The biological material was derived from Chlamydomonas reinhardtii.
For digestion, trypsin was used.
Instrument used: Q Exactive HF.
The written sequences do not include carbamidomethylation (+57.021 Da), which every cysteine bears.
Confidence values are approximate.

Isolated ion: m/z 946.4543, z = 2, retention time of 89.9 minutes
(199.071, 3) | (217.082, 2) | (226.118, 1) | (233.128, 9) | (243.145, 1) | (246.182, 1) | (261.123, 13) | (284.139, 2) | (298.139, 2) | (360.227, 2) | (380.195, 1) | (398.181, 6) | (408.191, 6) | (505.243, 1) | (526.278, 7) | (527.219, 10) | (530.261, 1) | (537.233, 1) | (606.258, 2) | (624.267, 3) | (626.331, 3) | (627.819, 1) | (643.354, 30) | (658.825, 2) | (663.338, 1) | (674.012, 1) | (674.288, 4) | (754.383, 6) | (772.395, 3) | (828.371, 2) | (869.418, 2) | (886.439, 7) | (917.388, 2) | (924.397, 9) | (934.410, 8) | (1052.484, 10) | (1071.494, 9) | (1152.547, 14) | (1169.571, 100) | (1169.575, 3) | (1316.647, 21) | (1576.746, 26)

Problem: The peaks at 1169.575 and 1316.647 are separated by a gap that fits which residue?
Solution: The step is 147.072; phenylalanine (F) has residue mass 147.068 and matches it.

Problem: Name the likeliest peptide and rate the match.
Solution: ESVPYFPWNEPWNKV (0.99)

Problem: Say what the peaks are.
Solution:
mz,ion
199.071,b2-H2O
217.082,b2
246.182,y2
298.139,b3-H2O
360.227,y3
398.181,internal PWN
408.191,internal PYF
505.243,internal PYFP
526.278,internal PWNK
626.331,y5-NH3
643.354,y5
658.825,y10^2+
754.383,y6-H2O
772.395,y6
869.418,y7-NH3
886.439,y7
1152.547,y9-NH3
1169.575,y9
1316.647,y10
1576.746,y12

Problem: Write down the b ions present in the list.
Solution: b2.

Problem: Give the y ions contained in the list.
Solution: y2, y3, y5, y6, y7, y9, y10 and y12.

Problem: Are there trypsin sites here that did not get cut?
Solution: Yes: after K14 (1 in all).

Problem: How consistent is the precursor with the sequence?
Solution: Theory gives m/z 946.4543; the error is then 0.0 ppm.